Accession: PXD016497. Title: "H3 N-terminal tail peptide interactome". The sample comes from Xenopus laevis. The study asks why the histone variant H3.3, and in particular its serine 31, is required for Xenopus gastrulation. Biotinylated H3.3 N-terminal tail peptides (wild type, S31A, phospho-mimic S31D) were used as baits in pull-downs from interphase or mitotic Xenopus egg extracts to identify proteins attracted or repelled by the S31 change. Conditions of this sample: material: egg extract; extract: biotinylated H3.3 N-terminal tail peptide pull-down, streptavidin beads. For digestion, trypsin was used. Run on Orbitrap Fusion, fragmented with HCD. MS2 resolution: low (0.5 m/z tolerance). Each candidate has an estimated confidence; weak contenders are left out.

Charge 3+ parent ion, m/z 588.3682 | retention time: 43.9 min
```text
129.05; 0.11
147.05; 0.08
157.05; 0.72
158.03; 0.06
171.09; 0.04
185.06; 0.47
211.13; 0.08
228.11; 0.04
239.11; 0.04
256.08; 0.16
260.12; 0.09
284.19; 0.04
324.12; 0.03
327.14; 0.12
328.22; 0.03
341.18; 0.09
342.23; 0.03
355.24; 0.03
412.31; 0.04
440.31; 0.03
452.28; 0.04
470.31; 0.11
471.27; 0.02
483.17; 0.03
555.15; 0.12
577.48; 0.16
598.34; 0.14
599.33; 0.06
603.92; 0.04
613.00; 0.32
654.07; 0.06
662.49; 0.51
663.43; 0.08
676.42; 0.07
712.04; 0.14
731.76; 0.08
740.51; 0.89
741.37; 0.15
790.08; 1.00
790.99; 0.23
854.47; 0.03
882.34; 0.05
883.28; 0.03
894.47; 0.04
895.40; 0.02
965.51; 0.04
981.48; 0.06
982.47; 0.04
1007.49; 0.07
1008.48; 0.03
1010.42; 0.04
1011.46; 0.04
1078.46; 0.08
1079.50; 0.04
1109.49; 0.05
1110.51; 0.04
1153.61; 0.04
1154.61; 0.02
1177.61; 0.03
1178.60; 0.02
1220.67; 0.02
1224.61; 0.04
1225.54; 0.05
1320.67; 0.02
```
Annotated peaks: 129.05 y1-H2O; 147.05 y1; 157.05 a2; 185.06 b2; 256.08 a3; 260.12 y2; 284.19 b3; 341.18 b4; 355.24 y3-H2O; 440.31 b5; 452.28 y4-H2O; 470.31 y4; 471.27 y4 M+1; 577.48 y11++; 598.34 y5; 599.33 y5 M+1; 613.00 y12++; 662.49 y13++; 712.04 y14++; 731.76 y15-H2O++ or y15-NH3++; 740.51 y15++; 790.08 y16++; 1153.61 y11; 1154.61 y11 M+1; 1224.61 y12
Sequence: AIVGVVAGGGRIDKPILK [99%]
Elemental formula: C80H143N23O21 | Error: -0.1 ppm | Residues whose order the peaks leave open: A1-I2, G8-D13, P15-I16